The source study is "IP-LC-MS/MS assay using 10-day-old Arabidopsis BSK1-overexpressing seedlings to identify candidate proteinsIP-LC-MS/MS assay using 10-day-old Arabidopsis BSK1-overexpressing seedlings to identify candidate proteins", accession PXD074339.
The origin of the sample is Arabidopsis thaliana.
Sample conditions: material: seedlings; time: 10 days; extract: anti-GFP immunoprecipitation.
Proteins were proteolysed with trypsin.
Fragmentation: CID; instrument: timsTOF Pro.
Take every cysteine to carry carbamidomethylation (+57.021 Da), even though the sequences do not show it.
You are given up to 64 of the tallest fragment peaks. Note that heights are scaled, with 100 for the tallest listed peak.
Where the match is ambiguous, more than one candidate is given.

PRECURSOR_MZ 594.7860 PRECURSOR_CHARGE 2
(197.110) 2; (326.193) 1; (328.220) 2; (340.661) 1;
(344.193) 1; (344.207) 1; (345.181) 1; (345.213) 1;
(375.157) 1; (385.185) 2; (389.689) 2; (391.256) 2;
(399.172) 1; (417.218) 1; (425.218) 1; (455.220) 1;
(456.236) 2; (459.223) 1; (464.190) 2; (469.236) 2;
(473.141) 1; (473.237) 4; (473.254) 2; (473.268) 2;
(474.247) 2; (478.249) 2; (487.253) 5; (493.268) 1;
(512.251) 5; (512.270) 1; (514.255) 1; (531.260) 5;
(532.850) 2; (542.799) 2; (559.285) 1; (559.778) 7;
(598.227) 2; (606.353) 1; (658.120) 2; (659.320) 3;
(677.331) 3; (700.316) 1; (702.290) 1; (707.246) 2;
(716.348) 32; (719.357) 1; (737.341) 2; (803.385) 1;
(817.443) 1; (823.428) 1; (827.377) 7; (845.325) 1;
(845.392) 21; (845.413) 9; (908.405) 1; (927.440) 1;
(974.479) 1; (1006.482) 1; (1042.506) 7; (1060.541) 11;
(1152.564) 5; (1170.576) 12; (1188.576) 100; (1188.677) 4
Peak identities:
  425.218 y_3 +YSR
  512.251 y_4 +S
  659.320 y_5 +F
  716.348 y_6 +G
  845.392 y_7 +E
  344.193 b_4
  473.237 b_5 +E
  677.331 b_7 +GF
  927.440 b_9 +SY
  827.377 y_7-H2O
  1042.506 y_9-H2O
  1188.576 precursor
  345.181 int(SKE)
Likeliest peptide: AGSKEGFSYSR
Confidence in the match: very strong, 99%
Modifications: none
Molecular formula: C51H77N15O18
Calculated mass: 1187.5571 Da
Error: +0.3 ppm
Bonds covered: 6 of 10
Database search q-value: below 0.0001
From protein: Protein THYLAKOID FORMATION 1, chloroplastic (THF1, Q9SKT0)
Residues: 191-201
Organism: Arabidopsis thaliana
Measured neutral mass: 1187.557 Da